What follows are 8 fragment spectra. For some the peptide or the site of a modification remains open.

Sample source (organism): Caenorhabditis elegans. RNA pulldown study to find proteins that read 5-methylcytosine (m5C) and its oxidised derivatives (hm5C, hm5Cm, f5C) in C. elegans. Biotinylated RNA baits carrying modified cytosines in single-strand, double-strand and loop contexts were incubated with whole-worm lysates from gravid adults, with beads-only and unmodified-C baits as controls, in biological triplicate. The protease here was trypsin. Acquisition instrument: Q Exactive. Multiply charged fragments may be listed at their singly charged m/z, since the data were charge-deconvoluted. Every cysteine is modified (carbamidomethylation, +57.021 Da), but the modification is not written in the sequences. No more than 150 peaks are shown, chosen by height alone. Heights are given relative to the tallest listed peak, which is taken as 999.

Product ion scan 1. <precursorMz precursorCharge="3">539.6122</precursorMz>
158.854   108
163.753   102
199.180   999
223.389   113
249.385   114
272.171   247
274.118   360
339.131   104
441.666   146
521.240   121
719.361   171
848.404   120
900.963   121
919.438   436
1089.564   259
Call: LIDWGLAEFYHPR (good)
Share of listed intensity explained: 56%
Explained peaks:
199.180	a2
272.171	y2
719.361	y5
848.404	y6
919.438	y7

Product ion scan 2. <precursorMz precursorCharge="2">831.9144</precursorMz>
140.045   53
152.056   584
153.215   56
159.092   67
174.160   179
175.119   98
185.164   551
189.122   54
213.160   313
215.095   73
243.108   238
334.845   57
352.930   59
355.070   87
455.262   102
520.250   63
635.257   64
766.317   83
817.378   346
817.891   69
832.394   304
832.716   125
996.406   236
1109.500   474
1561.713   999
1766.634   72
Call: VINQVLTEMDGMNAK (good)
Share of listed intensity explained: 34%
Explained peaks:
185.164	a2
213.160	b2
455.262	b4
520.250	y5
766.317	y7
996.406	y9
1109.500	y10

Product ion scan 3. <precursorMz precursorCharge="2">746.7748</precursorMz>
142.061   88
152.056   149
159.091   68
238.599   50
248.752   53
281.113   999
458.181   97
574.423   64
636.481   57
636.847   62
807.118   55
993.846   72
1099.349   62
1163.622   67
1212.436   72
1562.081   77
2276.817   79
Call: EESDDDM(+15.99)GFGLFD (tentative)
Explained peaks:
281.113	y2
1099.349	b10
1212.436	b11

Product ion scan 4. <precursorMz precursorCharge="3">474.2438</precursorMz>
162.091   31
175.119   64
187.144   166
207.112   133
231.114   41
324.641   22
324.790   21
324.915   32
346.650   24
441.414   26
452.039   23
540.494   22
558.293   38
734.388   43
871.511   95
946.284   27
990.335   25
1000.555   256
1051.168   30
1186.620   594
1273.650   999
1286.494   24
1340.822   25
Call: FSADEARDLIQR (firm)
Share of listed intensity explained: 79%
Explained peaks:
175.119	y1
207.112	a2
558.293	y9²⁺
871.511	y7
1000.555	y8
1186.620	y10
1273.650	y11

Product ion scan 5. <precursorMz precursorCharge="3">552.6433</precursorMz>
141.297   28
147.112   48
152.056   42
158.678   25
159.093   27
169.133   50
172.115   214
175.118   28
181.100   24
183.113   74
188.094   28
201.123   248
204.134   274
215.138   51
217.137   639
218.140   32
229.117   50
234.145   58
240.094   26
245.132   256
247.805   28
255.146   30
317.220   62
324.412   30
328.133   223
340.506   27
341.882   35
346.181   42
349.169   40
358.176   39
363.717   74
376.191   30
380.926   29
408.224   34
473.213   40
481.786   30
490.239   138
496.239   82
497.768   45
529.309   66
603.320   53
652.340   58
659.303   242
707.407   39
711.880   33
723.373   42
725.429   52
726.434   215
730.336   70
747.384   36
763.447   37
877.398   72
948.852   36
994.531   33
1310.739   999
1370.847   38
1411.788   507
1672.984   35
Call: MLTPLGREQAELLGK (good)
Share of listed intensity explained: 49%
Explained peaks:
147.112	y1
204.134	y2
215.138	int. LT
217.137	a2
218.140	a2+i
245.132	b2
317.220	y3
346.181	b3
1310.739	y12
1411.788	y13

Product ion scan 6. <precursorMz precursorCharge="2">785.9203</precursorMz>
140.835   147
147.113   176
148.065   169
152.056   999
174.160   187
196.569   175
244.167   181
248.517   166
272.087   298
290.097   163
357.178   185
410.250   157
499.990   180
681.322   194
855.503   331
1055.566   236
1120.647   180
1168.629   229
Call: SDSIIEAGGELLAAPK (good)
Share of listed intensity explained: 36%
Explained peaks:
147.113	y1
244.167	y2
272.087	b3-H2O
290.097	b3
357.178	int. GGEL
855.503	y9
1055.566	y11

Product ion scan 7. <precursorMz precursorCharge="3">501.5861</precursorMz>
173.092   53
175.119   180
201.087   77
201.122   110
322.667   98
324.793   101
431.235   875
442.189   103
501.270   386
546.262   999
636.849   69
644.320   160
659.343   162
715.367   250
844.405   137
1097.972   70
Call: KTDDLAAELDGAQR (firm)
Share of listed intensity explained: 81%
Explained peaks:
173.092	b3²⁺
175.119	y1
201.087	int. AE
322.667	b6²⁺
431.235	y4
442.189	b4-H2O
546.262	y5
644.320	b6
659.343	y6
715.367	b7
844.405	b8

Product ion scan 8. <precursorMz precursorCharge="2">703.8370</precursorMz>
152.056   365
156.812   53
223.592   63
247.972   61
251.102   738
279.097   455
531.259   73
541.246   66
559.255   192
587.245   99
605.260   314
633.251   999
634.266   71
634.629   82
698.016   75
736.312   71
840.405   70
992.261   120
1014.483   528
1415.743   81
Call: IMWSQRDPAM(+15.99)R (tentative)
Explained peaks:
605.260	y5
1014.483	b8